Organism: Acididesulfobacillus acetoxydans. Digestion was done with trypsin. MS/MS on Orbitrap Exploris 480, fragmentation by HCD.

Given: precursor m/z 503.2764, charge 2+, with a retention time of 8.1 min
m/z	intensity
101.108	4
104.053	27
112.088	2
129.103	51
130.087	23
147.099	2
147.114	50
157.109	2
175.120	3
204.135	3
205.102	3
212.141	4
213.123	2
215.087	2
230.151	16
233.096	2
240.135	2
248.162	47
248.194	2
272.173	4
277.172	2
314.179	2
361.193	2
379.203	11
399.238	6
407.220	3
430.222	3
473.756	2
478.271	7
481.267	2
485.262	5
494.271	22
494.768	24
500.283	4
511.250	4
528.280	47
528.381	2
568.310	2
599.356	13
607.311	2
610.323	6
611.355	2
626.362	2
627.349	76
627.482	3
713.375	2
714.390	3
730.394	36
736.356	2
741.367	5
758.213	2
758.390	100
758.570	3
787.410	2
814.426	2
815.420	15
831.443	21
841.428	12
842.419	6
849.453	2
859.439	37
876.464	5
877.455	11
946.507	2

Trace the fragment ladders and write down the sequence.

With a charge of 2+, the precursor at m/z 503.2764 amounts to 1004.538 Da as a neutral molecule.

The y-ion series, read from the C-terminus, with a start of 19.018 (water plus a proton):
y1 147.114: +128.096 = K
y2 248.162: +101.048 = T
y3 379.203: +131.041 = M
y4 478.271: +99.068 = V
y5 607.311: +129.040 = E
y6 736.356: +129.045 = E
Step from the last y ion to MH+: 269.19 = perhaps L/I + R (order unknown)

Here is the b series, read from the N-terminus and starting from a proton (1.007):
b ion 399.238: +398.231 = unidentified residues
b ion 528.280: +129.042 = E
b ion 627.349: +99.069 = V
b ion 758.390: +131.041 = M
b ion 859.439: +101.049 = T
Between the last b ion and the whole peptide (MH+ - H2O): 128.10 = K

From these steps alone: [269.19]EEVMTK.

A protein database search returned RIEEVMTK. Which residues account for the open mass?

269.19 = RI (calculated 269.185)
Total: 1004.532 Da calculated, 1004.538 Da from the precursor.

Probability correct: 0.99
Identified fragments:
147.114,y1
248.162,y2
379.203,y3
478.271,y4
607.311,y5
736.356,y6
399.238,b3
528.280,b4
627.349,b5
314.179,b5++
758.390,b6
859.439,b7
430.222,b7++
129.103,y1-H2O
130.087,y1-NH3
230.151,y2-H2O
361.193,y3-H2O
511.250,b4-NH3
610.323,b5-NH3
741.367,b6-NH3
841.428,b7-H2O
842.419,b7-NH3
500.283,a4
599.356,a5
730.394,a6
831.443,a7
494.271,precursor-H2O++
494.768,precursor-NH3++
205.102,internal-MT-CO
215.087,internal-MT-H2O
233.096,internal-MT
101.108,imm. K
104.053,imm. M
112.088,imm. R-NH3